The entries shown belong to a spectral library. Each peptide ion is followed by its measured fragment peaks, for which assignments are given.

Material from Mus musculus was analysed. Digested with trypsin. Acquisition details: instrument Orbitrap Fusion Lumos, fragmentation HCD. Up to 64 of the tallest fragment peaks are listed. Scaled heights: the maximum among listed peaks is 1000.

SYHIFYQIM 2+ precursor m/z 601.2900
110.071|160 = Imm-H
120.081|98 = Imm-F
129.102|59
133.032|162
136.076|676 = Imm-Y
136.088|45
150.059|551 = y1
175.119|241
181.097|45
185.092|75
207.113|102
217.136|43
235.144|82
251.150|74 = int(HI)
263.142|339 = y2
271.139|60
288.203|170
292.129|106 = int(YQ)
320.162|48
348.155|51
356.228|61
370.151|76 = b3-H2O
388.163|645 = b3
392.197|198
401.287|393
406.201|97
414.707|94
428.292|154
455.299|72
456.226|50
473.251|69 = a4
477.246|177
481.315|53
488.320|61
500.355|449
501.245|609 = b4
509.826|476
519.296|46
544.847|225
573.352|45
590.320|77
592.863|56
613.442|1000
620.319|85 = a5
648.312|621 = b5
689.366|72
759.346|43
776.369|54
783.382|119 = a6
793.367|65 = b6-H2O
802.460|44
811.376|467 = b6
826.356|71
828.405|182
855.425|46
855.577|674
855.734|49
911.437|96 = a7
921.430|52 = b7-H2O
939.434|520 = b7
1004.552|47
1018.643|233
1052.518|54 = b8
1089.676|110
Chance of being right: 0.99

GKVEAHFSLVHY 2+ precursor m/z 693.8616
129.102|313
156.076|61
186.123|341 = b2
229.118|42 = int(VE)
237.133|91 = int(VH)
267.182|189 = b3-H2O
273.134|47
285.142|60
285.191|201 = b3
297.155|61
301.129|171 = y2-H2O
319.139|1000 = y2
338.146|42 = int(EAH)
414.234|118 = b4
418.209|93 = y3
456.246|41
485.267|169 = b5
485.760|46
487.247|43 = y8²⁺
510.766|41
520.793|43
531.287|82 = y4
538.276|43
542.764|43 = y9-H2O²⁺
552.273|40
556.309|56
580.814|80
584.316|181
589.325|169
594.331|90 = a6
601.302|228 = y10²⁺
603.325|332 = b11²⁺
612.332|136
612.830|139
618.324|183 = y5
622.327|205 = b6
655.353|101
667.320|58
684.856|75 = parent-H2O²⁺
685.345|122 = parent-NH3²⁺
721.376|40
741.404|48 = a7
765.391|217 = y6
769.400|155 = b7
784.400|182
792.414|49
838.424|50 = b8-H2O
856.433|85 = b8
883.469|109
884.459|72
902.451|313 = y7
921.459|65
941.517|67 = a9
951.505|92 = b9-H2O
969.515|265 = b9
973.491|242 = y8
1040.582|128 = a10
1050.572|95 = b10-H2O
1068.367|62
1068.582|904 = b10
1068.800|70
1084.525|52 = y9-H2O
1102.528|300 = y9
1201.589|135 = y10
Chance of being right: 0.99